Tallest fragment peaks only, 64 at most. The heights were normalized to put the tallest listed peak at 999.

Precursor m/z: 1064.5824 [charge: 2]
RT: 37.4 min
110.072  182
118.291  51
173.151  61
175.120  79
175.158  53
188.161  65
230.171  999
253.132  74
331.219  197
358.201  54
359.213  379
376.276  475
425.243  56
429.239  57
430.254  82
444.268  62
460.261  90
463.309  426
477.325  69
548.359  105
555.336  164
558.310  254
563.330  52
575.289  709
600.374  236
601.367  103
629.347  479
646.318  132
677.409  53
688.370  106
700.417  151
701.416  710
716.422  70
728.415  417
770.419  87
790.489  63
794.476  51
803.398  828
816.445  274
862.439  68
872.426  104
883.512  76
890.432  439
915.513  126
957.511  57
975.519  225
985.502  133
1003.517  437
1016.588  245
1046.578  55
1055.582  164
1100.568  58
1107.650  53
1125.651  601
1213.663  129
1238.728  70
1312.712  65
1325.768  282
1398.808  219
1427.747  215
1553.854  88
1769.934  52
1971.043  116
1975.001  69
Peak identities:
376.276  y1+ +K(tmt)
463.309  y2+ +S
600.374  y3+ +H
701.416  y4+ +T
816.445  y5+ +D
915.513  y6+ +V
1125.651  y8+ +PL
563.330  y8++
1238.728  y9+ +L
1325.768  y10+ +S
1769.934  y14+
359.213  b1+ +(tmt)-E
460.261  b2+ +T
575.289  b3+ +N(deam)
688.370  b4+ +L
803.398  b5+ +D
890.432  b6+ +S
1003.517  b7+ +L
1100.568  b8+ +P
1213.663  b9+ +L
1312.712  b10+ +V
1427.747  b11+ +D
1107.650  y8-H2O+
872.426  b6-H2O+
985.502  b7-H2O+
331.219  a1+
862.439  a6+
975.519  a7+
1055.582  parent-H2O++
425.243  int. PLVD
110.072  imm. H
230.171  intact tag
Ranked matches:
  (tmt)-ETN(deam)LDSLPLVDTHSK(tmt) 99%
Calculated mass: 2127.1465 Da
Precursor error: +1.8 ppm
Cleavages seen: 14 of 14
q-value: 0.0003
From protein: Vimentin (VIM, P08670)
Organism: Homo sapiens
Precursor neutral mass: 2127.150 Da
Residues whose order the peaks leave open: none

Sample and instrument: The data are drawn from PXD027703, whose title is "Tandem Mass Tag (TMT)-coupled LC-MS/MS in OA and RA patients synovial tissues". Sampled organism(s): Homo sapiens. The peptides result from digestion with trypsin. The spectra come from Q Exactive, and fragmentation was by HCD.